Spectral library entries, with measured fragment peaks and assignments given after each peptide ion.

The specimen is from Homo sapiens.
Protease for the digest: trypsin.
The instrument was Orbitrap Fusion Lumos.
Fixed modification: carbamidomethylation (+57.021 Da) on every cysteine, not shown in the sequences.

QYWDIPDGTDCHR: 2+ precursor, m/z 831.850
159.091/14% [imm(W)]  175.118/7% [y(1)]  187.086/2%
201.123/2%  219.112/1%  246.123/6%
247.107/9%  264.133/18% [a(2)]  274.118/9% [b(2)-H2O]
275.102/2% [b(2)-NH3]  285.087/4%  292.128/9% [b(2)]
302.113/15% [int WD]  312.177/2% [y(2)]  322.155/1% [int YW-CO]
350.151/2% [int YW]  357.175/2%  403.147/1%
413.146/1%  415.197/2% [int WDI]  433.189/2%
459.153/2%  460.198/2% [b(3)-H2O]  461.181/9% [b(3)-NH3]
465.176/5% [int YWD]  472.208/13% [y(3)]  478.207/4% [b(3)]
479.196/6% [y(8)++]  520.242/1%  527.258/2%
528.260/3%  530.200/3%  575.224/20% [b(4)-H2O]
576.212/12% [b(4)-NH3]  587.235/1% [y(4)]  593.235/8% [b(4)]
660.313/1%  678.320/1% [a(5)]  688.305/4% [b(5)-H2O]
706.316/2% [b(5)]  727.297/1% [y(6)-H2O]  728.281/1% [y(6)-NH3]
745.303/29% [y(6)]  783.276/3%  787.394/1%
813.418/2%  814.381/1%  822.846/5% [precursor-H2O++]
860.329/5% [y(7)]  866.374/2%  895.395/1%
897.353/2%  913.374/1%  923.335/1%
939.368/4% [y(8)-H2O]  940.358/5% [y(8)-NH3]  957.380/100% [y(8)]
1070.464/14% [y(9)]  1167.508/1%  1168.448/1%
1185.490/13% [y(10)]  1371.568/13% [y(11)]
How sure: 99%

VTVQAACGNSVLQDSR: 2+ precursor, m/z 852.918
147.113/7%  172.107/5% [int QA-CO]  173.128/15% [a(2)]
175.119/5% [y(1)]  183.112/13% [b(2)-H2O]  187.107/5% [int SV]
200.103/12% [int QA]  201.123/25% [b(2)]  227.103/5%
228.134/26% [int VQ]  243.109/6%  262.150/47% [y(2)]
271.140/5% [int QAA]  282.181/25% [b(3)-H2O]  294.180/5%
299.171/14% [int VQA]  317.218/9%  325.186/5%
329.182/10% [int TVQ]  351.203/9%  370.210/6% [int VQAA]
377.179/17% [y(3)]  379.198/8%  382.207/9%
384.188/5%  400.216/7% [int TVQA]  414.236/9% [int NSVL]
428.251/8% [b(4)]  453.247/6%  457.244/11%
464.250/6%  471.257/7%  481.278/6% [b(5)-H2O]
499.288/7% [b(5)]  505.234/18% [y(4)]  560.271/5%
570.326/6% [b(6)]  618.320/32% [y(5)]  623.328/7%
640.329/54%  641.339/73%  694.325/11% [y(13)-H2O++]
707.339/5%  717.383/12% [y(6)]  804.420/15% [y(7)]
825.442/8%  835.431/36%  848.413/20%
918.464/16% [y(8)]  947.483/15%  958.449/7%
975.484/62% [y(9)]  1048.527/15%  1118.497/9% [y(10)-NH3]
1135.514/81% [y(10)]  1161.620/6%  1189.534/10% [y(11)-NH3]
1206.552/100% [y(11)]  1260.574/8% [y(12)-NH3]  1277.590/87% [y(12)]
1363.652/7%  1388.630/12% [y(13)-NH3]  1405.650/26% [y(13)]
1504.713/8% [y(14)]
How sure: 99%

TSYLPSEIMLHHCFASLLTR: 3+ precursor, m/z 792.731
159.091/2%  161.091/6% [a(2)]  171.076/4% [b(2)-H2O]
175.118/5% [y(1)]  178.194/2%  185.091/2% [int PS]
189.086/8% [b(2)]  215.139/3% [int LT]  223.107/4% [int SY-CO]
249.159/9% [int YL-CO]  251.102/3% [int SY]  272.170/2%
276.166/2% [y(2)]  277.154/2% [int YL]  296.124/5% [int PSE-H2O]
314.134/11% [int PSE]  330.166/2% [int SEI]  334.139/62% [b(3)-H2O]
340.150/2%  352.150/28% [b(3)]  389.250/2% [y(3)]
399.224/3%  419.231/2% [int FASL]  427.218/10% [int LPSE]
437.239/4% [a(4)]  445.184/2%  465.234/4% [b(4)]
482.261/2%  487.266/9%  530.266/2%
540.252/3%  552.784/5% [y(9)++]  558.260/8% [int PSEIM]
589.365/4% [y(5)]  621.314/8% [y(10)++]  637.990/8%
643.348/2%  660.405/5% [y(6)]  671.344/6% [int PSEIML]
677.857/3% [y(11)++]  743.375/7% [y(12)++]  748.353/2%
775.425/2%  780.405/4%  799.918/8% [y(13)++]
807.471/8% [y(7)]  808.407/10%  864.441/5% [y(14)++]
898.953/2% [y(15)-H2O++]  907.957/15% [y(15)++]  917.454/2%
925.511/8%  945.464/4%  947.473/7% [y(16)-H2O++]
956.482/100% [y(16)++]  967.501/21% [y(8)]  1013.022/11% [y(17)++]
1026.560/6%  1087.524/2%  1094.553/5% [y(18)++]
1104.561/37% [y(9)]  1241.619/31% [y(10)]  1354.705/12% [y(11)]
1485.741/8% [y(12)]
How sure: 99%